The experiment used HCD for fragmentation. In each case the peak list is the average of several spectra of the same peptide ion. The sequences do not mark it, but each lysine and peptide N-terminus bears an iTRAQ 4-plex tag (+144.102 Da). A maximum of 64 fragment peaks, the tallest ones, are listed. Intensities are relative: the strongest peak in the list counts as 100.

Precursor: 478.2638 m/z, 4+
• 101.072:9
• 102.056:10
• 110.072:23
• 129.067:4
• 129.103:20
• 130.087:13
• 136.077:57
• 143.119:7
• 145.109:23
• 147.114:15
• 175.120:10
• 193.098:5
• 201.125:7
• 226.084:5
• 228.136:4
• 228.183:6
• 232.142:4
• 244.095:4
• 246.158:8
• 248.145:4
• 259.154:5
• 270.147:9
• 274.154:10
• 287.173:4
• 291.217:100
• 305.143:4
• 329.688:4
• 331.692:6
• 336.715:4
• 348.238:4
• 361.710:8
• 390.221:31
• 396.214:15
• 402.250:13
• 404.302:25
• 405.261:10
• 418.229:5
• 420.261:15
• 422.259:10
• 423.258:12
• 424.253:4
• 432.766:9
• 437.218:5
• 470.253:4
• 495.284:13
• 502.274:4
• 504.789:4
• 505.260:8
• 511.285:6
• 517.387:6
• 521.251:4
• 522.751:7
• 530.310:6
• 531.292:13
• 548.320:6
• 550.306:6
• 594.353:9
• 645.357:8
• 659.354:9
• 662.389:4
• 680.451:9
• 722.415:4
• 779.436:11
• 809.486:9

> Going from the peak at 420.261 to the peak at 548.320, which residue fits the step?
The observed gap, 128.059, agrees with the residue mass of glutamine (Q), 128.059.

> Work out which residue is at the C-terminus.
Lysine (K).

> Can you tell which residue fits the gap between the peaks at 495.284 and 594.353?
The spacing of 99.069 matches valine (V), whose residue mass is 99.068.

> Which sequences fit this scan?
NHVVQGIENVQQEK
How sure: 99%

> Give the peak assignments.
101.072 [imm Q], 102.056 [imm E], 110.072 [imm H], 145.109 [cleaved tag], 226.084 [internal EN-H2O], 228.136 [internal VQ], 244.095 [internal EN], 248.145 [b3^2+], 259.154 [b1], 291.217 [y1], 329.688 [y4-H2O^2+], 361.710 [b5^2+], 390.221 [b6^2+], 396.214 [b2], 402.250 [y2-H2O], 420.261 [y2], 495.284 [b3], 502.274 [b8-H2O^2+], 511.285 [b8^2+], 530.310 [y3-H2O], 531.292 [y3-NH3], 548.320 [y3], 594.353 [b4], 659.354 [y4-NH3], 722.415 [b5], 779.436 [b6]

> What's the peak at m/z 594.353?
The annotation at m/z 594.353 is b4, which stands for the first 4 residues (NHVV), charge 1+.

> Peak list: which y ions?
y1, y2 and y3.